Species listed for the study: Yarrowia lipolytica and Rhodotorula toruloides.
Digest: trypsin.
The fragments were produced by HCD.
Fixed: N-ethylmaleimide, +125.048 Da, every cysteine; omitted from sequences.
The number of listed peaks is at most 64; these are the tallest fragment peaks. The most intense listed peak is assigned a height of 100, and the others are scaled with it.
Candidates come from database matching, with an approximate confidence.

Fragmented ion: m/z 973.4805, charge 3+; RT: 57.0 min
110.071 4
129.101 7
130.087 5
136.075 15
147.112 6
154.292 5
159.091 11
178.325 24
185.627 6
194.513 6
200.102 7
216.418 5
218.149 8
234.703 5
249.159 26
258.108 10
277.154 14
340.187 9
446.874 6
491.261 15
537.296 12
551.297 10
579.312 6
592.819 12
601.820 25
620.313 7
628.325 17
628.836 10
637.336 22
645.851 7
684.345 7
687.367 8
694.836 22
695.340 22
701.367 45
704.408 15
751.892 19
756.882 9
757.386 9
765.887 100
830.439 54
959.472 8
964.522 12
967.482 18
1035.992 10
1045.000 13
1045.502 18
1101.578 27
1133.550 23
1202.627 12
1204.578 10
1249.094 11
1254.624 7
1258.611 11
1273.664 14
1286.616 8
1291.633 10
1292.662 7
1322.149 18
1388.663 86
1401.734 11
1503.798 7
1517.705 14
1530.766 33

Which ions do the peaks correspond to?
imm H 110.07, y1-H2O 129.10, y1-NH3 130.09, imm Y 136.08, y1 147.11, imm W 159.09, internal AQ 200.10, y2 218.15, a2 249.16, internal QE 258.11, b2 277.15, internal EPL 340.19, y4 491.26, b9(2+) 551.30, b10-H2O(2+) 592.82, b10(2+) 601.82, b11-H2O(2+) 628.33, b11(2+) 637.34, y13(2+) 694.84, y13(2+)+i 695.34, b12(2+) 701.37, b6 704.41, b13-H2O(2+) 756.88, b13-H2O(2+)+i 757.39, b13(2+) 765.89, y7 830.44, y8 959.47, b8 964.52, prec-H2O(3+) 967.48, b19-H2O(2+) 1035.99, b19(2+) 1045.00, b19(2+)+i 1045.50, b9 1101.58, y10 1133.55, b10 1202.63, y11 1204.58, b23-H2O(2+) 1249.09, b11 1273.66, y13 1388.66, b12 1401.73, y14 1517.71, b13 1530.77

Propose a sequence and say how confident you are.
YLASIRPYHTAQEPSASSEPLESWAK [very high, 99%]

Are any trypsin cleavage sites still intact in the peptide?
Missed cleavages: none.

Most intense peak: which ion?
m/z 765.887: b13(2+), the first 13 residues (YLASIRPYHTAQE), charge 2+.